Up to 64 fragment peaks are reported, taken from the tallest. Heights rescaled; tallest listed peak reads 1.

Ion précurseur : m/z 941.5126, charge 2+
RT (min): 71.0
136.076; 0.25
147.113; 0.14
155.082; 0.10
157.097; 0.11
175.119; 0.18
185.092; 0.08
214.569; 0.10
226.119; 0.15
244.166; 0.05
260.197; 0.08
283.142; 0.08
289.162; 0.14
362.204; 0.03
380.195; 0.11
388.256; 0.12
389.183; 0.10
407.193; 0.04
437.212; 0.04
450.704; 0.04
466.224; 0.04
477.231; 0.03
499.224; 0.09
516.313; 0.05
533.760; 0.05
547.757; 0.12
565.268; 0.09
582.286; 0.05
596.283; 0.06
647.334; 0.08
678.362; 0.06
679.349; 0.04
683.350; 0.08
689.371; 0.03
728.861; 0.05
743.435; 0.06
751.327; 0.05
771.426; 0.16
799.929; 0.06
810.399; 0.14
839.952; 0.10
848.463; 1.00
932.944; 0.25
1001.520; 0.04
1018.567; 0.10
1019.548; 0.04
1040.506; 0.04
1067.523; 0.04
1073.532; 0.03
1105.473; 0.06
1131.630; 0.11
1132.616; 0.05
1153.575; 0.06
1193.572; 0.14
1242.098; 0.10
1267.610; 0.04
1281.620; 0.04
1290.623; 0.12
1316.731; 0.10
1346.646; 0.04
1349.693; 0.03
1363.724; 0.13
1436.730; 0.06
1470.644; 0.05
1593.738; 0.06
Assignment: SVPGPQGQLQFNLQGALK
Est. probability: 99%
Competing matches: -
Elemental formula: C84H136N24O25
Precursor mass error: -0.1 ppm
Share of listed intensity explained: 38%
Bond coverage: 10 of 17
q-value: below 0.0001
Organism: Mus musculus
Stretches of unproven order: S1-V2, P5-Q6, G7-L9, Q10-F11, N12-L13, G15-A16
Fragment annotation: 147.11: y1 | 260.20: y2 | 283.14: internal GPQ | 380.20: internal PGPQ | 388.26: y4 | 437.21: internal PGPQG | 516.31: y5 | 565.27: internal PGPQGQ | 743.44: y7 | 771.43: y14++ | 799.93: y15++ | 839.95: y16-NH3++ | 848.46: y16++ | 1018.57: y9 | 1316.73: y12 | 1349.69: b13-NH3

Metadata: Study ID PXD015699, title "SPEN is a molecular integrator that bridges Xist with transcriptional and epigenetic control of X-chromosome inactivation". Organism of origin: Mus musculus. Sample conditions: material: nuclear extract; extract: GFP-trap immunoprecipitate. Enzyme used for proteolysis: trypsin. Precursors were fragmented using HCD; instrument: Q Exactive HF-X.